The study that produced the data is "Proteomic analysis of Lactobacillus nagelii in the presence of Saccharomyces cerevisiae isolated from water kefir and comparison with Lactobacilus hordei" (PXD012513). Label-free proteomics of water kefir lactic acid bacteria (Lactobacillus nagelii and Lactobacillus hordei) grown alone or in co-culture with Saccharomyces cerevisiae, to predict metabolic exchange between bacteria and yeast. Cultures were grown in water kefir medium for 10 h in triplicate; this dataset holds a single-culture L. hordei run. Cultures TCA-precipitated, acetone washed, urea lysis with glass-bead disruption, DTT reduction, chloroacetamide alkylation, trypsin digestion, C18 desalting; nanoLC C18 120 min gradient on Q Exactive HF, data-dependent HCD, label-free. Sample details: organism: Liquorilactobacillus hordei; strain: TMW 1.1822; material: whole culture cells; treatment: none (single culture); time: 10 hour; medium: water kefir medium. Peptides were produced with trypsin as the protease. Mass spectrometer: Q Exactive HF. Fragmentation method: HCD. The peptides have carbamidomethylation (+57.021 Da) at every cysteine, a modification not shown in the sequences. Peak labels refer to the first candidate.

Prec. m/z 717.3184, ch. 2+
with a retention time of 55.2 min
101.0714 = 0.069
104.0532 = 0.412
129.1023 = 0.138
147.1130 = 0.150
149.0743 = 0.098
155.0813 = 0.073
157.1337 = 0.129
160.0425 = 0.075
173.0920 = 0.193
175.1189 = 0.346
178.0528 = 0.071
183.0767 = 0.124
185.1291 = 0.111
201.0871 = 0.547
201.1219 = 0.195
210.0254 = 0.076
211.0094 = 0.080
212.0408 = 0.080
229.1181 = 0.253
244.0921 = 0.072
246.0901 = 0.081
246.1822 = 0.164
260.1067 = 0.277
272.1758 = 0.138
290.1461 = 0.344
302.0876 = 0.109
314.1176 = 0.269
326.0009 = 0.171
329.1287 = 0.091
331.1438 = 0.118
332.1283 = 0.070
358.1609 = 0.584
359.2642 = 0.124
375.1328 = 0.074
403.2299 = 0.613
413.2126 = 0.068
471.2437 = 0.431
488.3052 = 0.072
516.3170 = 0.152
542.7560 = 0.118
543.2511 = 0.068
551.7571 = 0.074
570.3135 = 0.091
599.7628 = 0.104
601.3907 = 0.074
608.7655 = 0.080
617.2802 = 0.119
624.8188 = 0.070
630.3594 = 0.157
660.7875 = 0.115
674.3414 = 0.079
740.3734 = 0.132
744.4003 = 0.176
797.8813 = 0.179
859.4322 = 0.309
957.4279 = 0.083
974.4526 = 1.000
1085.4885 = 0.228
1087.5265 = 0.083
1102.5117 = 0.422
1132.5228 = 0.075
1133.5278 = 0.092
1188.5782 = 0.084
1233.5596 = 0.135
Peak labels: y1 +R 175.12 | y2 +D 290.15 | y3 +L 403.23 | y4 +I 516.32 | y5 +N 630.36 | y6 +N 744.40 | y7 +D 859.43 | y8 +D 974.45 | y9 +Q 1102.51 | y9++ 551.76 | y10 +M 1233.56 | y10++ 617.28 | b2 +EA 201.09 | b3 +M 332.13 | y8-NH3 957.43 | y9-NH3 1085.49 | y9-H2O++ 542.76 | y9-NH3++ 543.25 | y10-NH3++ 608.77 | b2-H2O 183.08 | b3-H2O 314.12 | a2 173.09 | internal-LD-CO 201.12 | internal-LD 229.12 | internal-QD 244.09 | internal-MQ 260.11 | internal-AMQ 331.14 | internal-MQD 375.13 | imm. Q 101.07 | imm. M 104.05
Best match: EAMQDDNNILDR, 99%
Mods: none
Intensity explained: 62%
Cleavages seen: 10 of 11
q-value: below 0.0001
Order not shown by the fragments: E1-A2